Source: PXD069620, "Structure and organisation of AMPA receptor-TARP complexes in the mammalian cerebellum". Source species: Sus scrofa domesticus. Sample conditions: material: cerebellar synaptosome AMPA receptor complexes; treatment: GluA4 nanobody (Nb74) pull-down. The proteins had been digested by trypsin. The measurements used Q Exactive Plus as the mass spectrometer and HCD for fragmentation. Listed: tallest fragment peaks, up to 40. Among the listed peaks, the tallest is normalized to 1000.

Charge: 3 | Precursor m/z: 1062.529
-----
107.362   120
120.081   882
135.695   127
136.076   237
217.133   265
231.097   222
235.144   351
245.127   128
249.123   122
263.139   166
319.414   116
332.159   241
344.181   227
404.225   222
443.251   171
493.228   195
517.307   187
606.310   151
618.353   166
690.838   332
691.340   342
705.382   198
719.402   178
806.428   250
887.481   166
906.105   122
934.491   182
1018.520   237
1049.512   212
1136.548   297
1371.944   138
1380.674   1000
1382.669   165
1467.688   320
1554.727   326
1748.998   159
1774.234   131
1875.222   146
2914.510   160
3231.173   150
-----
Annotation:
y3: 404.23
y4: 517.31
y5: 618.35
y6: 719.40
y7: 806.43
y8: 934.49
y9: 1049.51
y10: 1136.55
y12: 1380.67
y12++: 690.84
y13: 1467.69
y14: 1554.73
b2: 263.14
b4: 493.23
b5: 606.31
b6: 705.38
b2-H2O: 245.13
b9-H2O: 1018.52
a2: 235.14
internal TE: 231.10
internal TF: 249.12
internal MSI: 332.16
internal TEI: 344.18
internal VTEI: 443.25
imm(F): 120.08
imm(Y): 136.08
y12++ isotope: 691.34
Possible sequences:
* YVTEIVMSIVTTFFSSPFSDQSTTLQTR, probability 0.99
Chemical formula: C143H221N33O47S; Theoretical neutral mass: 3184.5638 Da; Intensity explained: 79%; Neutral mass: 3184.565 Da